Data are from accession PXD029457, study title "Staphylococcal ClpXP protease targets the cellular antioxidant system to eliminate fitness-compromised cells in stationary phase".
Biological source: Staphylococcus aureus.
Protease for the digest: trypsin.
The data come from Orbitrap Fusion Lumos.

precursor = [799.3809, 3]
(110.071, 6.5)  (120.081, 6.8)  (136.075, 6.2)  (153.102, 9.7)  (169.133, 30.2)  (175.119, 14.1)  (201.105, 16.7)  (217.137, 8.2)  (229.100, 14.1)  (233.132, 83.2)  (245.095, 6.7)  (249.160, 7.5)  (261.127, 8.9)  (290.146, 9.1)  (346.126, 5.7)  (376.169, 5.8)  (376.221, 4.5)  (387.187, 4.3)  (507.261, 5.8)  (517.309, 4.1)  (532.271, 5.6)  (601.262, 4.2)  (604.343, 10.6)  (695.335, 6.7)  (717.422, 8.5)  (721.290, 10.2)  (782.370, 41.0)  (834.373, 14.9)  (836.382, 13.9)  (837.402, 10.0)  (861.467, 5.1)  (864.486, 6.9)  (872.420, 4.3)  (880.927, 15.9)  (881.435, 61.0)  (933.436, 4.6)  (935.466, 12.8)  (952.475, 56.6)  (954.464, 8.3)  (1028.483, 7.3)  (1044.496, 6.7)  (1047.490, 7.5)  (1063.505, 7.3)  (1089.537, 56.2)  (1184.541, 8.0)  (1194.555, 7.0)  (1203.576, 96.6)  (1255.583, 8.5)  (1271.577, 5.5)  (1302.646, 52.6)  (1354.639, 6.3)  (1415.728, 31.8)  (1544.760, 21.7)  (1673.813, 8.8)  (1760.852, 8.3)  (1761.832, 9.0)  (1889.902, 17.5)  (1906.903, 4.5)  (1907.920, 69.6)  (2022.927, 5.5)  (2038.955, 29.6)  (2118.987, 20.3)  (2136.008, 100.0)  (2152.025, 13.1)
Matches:
#1 M(ox)LPMFSEELVNHAVSYLEDR, fairly confident
PTMs: oxidation on M1
Molecular formula: C105H162N26O34S2
Theoretical neutral mass: 2395.1188 Da
Precursor error: +0.9 ppm
Explained intensity: 78%
Observed mass: 2395.121 Da
Peak identities:
175.119 → y1
290.146 → y2
532.271 → y4
695.335 → y5
782.370 → y6
881.435 → y7
952.475 → y8
1089.537 → y9
1203.576 → y10
1302.646 → y11
1415.728 → y12
1544.760 → y13
1673.813 → y14
837.402 → y14^2
1760.852 → y15
880.927 → y15^2
1907.920 → y16
954.464 → y16^2
2038.955 → y17
2136.008 → y18
261.127 → b2
872.420 → y15-NH3^2
1889.902 → y16-H2O
2118.987 → y18-NH3
233.132 → a2
201.105 → int(PM-CO)
229.100 → int(PM)
346.126 → int(SEE)
376.169 → int(PMF)
721.290 → int(PMFSEE)
110.071 → immonium H
120.081 → immonium F
136.075 → immonium Y